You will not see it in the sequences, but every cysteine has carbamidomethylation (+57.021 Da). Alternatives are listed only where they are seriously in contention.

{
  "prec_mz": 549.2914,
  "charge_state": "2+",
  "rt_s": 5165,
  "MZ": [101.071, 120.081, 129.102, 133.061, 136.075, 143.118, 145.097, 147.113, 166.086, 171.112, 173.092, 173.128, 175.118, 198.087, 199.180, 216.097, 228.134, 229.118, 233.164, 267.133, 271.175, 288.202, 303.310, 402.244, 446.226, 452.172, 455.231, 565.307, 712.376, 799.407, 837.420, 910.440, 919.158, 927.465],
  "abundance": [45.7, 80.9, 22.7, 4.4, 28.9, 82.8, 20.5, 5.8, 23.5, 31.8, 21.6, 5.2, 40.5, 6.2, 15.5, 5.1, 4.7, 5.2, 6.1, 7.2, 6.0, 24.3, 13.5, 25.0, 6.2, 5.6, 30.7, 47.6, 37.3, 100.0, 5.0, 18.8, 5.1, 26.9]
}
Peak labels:
ion	m/z
y(1)	175.118
y(2)	288.202
y(3)	402.244
y(4)	565.307
y(5)	712.376
y(6)	799.407
y(7)	927.465
b(2)	171.112
y(7)-NH3	910.440
y(7)-H2O 2+	455.231
a(2)	143.118
a(3)	271.175
int. QS-H2O	198.087
int. QS	216.097
int. NL	228.134
immonium Q	101.071
immonium F	120.081
immonium Y	136.075
Possible sequences:
#1 GLQSFYNLR	firm
Calculated mass: 1096.5665 Da | Mass error: +1.6 ppm | Bonds covered: 7 of 8 | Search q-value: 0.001 | Protein match: Protocadherin Fat 4 (FAT4, A0A2B4T2G2) | Location: 1177-1185 | Residues whose order the peaks leave open: G1-L2

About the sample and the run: The digestion used trypsin. The mass spectrometer used for acquisition was Q Exactive HF.